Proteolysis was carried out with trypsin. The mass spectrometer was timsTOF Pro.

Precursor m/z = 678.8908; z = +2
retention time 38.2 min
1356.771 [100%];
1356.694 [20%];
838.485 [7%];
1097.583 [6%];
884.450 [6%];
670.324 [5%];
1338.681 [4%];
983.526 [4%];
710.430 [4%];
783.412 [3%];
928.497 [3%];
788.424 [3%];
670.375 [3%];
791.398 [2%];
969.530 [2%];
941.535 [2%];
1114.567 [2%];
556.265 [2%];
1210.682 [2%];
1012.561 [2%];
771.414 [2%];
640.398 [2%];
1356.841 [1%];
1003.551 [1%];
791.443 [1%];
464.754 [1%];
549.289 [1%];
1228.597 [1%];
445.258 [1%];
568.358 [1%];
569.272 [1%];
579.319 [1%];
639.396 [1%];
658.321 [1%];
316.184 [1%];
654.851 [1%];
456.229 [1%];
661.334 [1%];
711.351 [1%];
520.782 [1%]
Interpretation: RAVLQAAQMAGLK
Chance of being right: 90%
Not ruled out: none close
Formula: C58H105N19O16S | Calculated mass: 1355.7707 Da | Explained intensity: 63% | Backbone bonds with an ion: 8 of 12 | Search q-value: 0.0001 | Neutral mass: 1355.767 Da
Labelled peaks: 1356.771 precursor, 838.485 b8, 1097.583 b11, 710.430 b7, 670.375 precursor-NH3^2, 969.530 b9, 941.535 a9, 1210.682 b12, 549.289 b11^2, 568.358 b5, 639.396 b6, 520.782 b10^2
Probably co-isolated: KNMVTLTC(+57.02)YVK, charge 2, m/z 678.85; its peaks: 569.272 y4, 670.324 y5, 884.450 y7, 983.526 y8, 1114.567 y9, 1228.597 y10